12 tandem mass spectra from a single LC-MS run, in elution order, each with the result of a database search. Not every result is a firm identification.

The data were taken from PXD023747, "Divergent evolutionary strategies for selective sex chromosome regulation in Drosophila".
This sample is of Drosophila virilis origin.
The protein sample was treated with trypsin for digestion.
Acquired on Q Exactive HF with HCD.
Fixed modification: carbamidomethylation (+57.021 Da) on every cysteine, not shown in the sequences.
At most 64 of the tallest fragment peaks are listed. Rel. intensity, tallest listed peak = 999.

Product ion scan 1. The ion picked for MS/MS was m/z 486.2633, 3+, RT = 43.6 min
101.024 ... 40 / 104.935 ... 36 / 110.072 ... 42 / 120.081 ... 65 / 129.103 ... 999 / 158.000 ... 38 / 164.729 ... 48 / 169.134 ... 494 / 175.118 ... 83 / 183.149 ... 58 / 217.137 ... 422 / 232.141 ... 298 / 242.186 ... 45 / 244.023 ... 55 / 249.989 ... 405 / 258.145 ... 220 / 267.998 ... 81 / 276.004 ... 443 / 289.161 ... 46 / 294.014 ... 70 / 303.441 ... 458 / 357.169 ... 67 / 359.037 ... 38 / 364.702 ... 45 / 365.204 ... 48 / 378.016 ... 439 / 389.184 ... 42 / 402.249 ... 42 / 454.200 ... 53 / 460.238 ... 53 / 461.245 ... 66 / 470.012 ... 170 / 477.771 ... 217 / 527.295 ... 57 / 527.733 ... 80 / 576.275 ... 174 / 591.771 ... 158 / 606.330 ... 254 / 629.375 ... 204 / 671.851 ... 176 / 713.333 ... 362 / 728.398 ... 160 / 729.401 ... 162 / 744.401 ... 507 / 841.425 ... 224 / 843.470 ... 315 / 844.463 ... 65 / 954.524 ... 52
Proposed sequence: IMSAVIKHTQDGR picked at isotope +1
Confidence: 99%
Matched peaks:
ion	m/z
Imm-H	110.072
y1	175.118
a2	217.137
y2	232.141
internal SAV	258.145
y6^2	357.169
internal MSAV	389.184
y9^2	527.295
y5	576.275
y11^2	606.330
y12^2	671.851
y6	713.333
y7	841.425
y8	954.524

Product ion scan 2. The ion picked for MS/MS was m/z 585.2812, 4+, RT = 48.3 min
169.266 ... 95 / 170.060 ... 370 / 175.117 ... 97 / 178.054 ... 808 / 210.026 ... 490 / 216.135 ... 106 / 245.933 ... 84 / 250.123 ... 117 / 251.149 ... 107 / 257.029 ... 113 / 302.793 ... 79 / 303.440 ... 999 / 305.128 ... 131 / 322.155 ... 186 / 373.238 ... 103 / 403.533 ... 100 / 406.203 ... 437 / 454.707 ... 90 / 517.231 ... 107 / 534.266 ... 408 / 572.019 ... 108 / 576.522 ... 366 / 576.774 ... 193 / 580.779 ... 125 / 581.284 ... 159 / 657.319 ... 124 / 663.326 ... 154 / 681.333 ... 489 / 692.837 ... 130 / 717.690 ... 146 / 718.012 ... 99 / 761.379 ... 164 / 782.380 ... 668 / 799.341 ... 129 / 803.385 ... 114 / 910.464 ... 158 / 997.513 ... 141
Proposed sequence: WYDTHLHTSQASKTFQSSGR picked at isotope +1
Confidence: 99%
Matched peaks:
ion	m/z
y1	175.117
internal SK	216.135
internal HL	251.149
a2	322.155
y4	406.203
y5-17	517.231
y5	534.266
precursor-17^4	580.779
y18^3	663.326
y6	681.333
y13^2	692.837
y19^3	717.690
y14^2	761.379
y7	782.380
y8	910.464
y9	997.513

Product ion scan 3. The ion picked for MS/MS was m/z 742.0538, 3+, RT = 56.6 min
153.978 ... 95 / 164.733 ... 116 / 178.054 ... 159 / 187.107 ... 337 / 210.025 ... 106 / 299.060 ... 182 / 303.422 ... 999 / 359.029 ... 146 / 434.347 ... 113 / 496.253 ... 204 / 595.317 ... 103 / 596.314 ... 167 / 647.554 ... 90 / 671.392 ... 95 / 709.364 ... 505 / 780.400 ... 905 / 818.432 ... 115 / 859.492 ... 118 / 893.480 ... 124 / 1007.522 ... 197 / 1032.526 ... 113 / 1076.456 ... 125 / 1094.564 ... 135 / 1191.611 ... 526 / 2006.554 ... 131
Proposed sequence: DVKKPFSTEPSNLANVSSFR picked at isotope +1
Confidence: 90%
Matched peaks:
ion	m/z
a2	187.107
y4	496.253
y5	595.317
y11^2	596.314
y6	709.364
y7	780.400
y8	893.480
y9	1007.522
b9	1032.526
y10	1094.564
y11	1191.611

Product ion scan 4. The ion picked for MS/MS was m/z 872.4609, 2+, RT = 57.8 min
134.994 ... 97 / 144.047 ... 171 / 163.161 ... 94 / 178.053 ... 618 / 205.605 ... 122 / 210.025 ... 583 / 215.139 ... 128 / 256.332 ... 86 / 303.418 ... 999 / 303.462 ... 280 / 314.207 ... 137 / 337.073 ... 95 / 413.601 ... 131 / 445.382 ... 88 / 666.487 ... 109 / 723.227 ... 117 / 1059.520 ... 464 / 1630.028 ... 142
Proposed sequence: TIVVEAAPNVENPSFR picked at isotope +1
Confidence: 60%
Matched peaks:
ion	m/z
b2	215.139
b3	314.207
y9	1059.520

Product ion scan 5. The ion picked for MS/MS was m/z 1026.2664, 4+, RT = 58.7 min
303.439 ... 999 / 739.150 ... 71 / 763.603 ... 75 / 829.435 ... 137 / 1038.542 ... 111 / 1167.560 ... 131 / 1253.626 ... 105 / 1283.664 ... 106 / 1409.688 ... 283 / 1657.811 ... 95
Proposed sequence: TQAQSSNKPVQLPTNTATAQNFDYKNVDFRQFQGGAK picked at isotope +2
Confidence: 40%
Close rivals: TQAQSSN[Deamidated]KPVQLPTNTATAQNFDYKNVDFRQFQGGAK picked at isotope +1 (prob. 10%)
The 1 Da shift has two readings: isotope or deamidation.
Matched peaks (first sequence):
ion	m/z
y14^2	829.435
y9	1038.542
y20^2	1167.560
y22^2	1253.626
y25^2	1409.688

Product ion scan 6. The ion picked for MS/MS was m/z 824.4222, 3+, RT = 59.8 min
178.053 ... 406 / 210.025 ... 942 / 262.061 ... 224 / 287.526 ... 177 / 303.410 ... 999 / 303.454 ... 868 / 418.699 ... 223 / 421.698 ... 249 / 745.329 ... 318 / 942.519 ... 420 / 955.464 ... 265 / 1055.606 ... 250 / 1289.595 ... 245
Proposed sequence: LCERGEPIACGATITLEHLTTK picked at isotope +1
Confidence: 60%
Matched peaks:
ion	m/z
b7^2	421.698
b6	745.329
y8	942.519
b8	955.464
y9	1055.606

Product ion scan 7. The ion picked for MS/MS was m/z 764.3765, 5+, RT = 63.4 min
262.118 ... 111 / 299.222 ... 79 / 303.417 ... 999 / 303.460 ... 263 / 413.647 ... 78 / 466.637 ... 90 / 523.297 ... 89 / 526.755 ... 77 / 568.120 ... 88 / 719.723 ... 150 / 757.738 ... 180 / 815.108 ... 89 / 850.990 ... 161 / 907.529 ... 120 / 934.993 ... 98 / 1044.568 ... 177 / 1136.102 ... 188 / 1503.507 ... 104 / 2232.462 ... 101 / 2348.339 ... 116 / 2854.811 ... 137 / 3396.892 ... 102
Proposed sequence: LNDSFFNAFNDNFNDNNLDTLKAKPNSEQIKTK picked at isotope +1
Confidence: 50%
Matched peaks:
ion	m/z
y19^3	719.723
y20^3	757.738
y15^2	850.990
y16^2	907.529
y9	1044.568
y20^2	1136.102

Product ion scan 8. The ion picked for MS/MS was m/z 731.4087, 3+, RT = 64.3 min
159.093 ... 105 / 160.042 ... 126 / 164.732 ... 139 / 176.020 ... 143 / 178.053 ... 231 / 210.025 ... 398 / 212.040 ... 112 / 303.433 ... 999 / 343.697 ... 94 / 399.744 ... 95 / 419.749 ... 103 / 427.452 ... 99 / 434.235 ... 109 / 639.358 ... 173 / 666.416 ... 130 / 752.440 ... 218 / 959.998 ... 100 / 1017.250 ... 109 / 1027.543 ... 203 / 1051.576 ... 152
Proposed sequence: KALSSPDVSAALDAILVQHQK picked at isotope +1
Confidence: 60%
Matched peaks:
ion	m/z
b9-18^2	434.235
y5	639.358
y6	752.440
b11	1027.543
y9	1051.576

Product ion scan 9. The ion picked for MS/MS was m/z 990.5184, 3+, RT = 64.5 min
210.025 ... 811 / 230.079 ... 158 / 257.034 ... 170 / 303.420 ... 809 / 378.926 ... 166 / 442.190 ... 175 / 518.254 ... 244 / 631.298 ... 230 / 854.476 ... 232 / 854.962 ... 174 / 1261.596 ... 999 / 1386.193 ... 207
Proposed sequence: YVIGTSTRVDLGAFKVPEHLNDAYFR picked at isotope +1
Confidence: 60%
Matched peaks:
ion	m/z
y8^2	518.254
y10^2	631.298
b16^2	854.476
y10	1261.596

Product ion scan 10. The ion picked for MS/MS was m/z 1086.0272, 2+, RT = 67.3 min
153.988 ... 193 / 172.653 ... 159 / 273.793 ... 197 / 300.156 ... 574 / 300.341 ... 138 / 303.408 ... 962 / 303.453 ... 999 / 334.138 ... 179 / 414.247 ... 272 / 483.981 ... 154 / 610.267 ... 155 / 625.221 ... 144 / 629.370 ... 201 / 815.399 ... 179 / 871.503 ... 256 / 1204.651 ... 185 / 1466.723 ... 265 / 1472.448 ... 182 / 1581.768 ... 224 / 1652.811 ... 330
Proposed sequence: ALDAFADFDDFALEKSPAAR picked at isotope +1
Confidence: 90%
Matched peaks:
ion	m/z
b3	300.156
y4	414.247
y6	629.370
y8	871.503
y11	1204.651
y13	1466.723
y14	1581.768
y15	1652.811

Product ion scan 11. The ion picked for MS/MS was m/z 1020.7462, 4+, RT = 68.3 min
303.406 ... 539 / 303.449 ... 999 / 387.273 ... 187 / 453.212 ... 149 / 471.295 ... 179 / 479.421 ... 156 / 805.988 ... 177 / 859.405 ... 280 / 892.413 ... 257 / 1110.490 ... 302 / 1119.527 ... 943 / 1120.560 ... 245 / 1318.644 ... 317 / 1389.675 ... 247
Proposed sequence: SDHDFDSQSSVLGSISSKGNSTPQLLAQAVQEESCVIR picked at isotope +3
Confidence: 55%
Matched peaks:
ion	m/z
y3	387.273
y7	892.413
b22-17^2	1110.490
y9	1119.527
y11	1318.644
y12	1389.675

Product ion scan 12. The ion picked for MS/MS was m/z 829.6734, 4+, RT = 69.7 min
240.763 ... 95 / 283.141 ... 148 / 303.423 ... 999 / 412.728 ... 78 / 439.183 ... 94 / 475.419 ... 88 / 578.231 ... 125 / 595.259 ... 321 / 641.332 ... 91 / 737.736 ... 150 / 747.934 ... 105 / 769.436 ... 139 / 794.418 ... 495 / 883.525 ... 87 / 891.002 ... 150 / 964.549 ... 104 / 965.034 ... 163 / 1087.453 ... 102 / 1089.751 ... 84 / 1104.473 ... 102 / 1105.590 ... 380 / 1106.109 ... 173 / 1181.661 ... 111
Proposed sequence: QAHGSNPPEDAPGQFSAQSLIDAIIKHEISR picked at isotope +2
Confidence: 90%
Matched peaks:
ion	m/z
internal PGQ	283.141
internal PPED	439.183
b6-17	578.231
b6	595.259
y5	641.332
y13^2	747.934
y6	769.436
y16^2	891.002
y17^2	964.549
b11-17	1087.453
b11	1104.473
y20^2	1105.590
y10	1181.661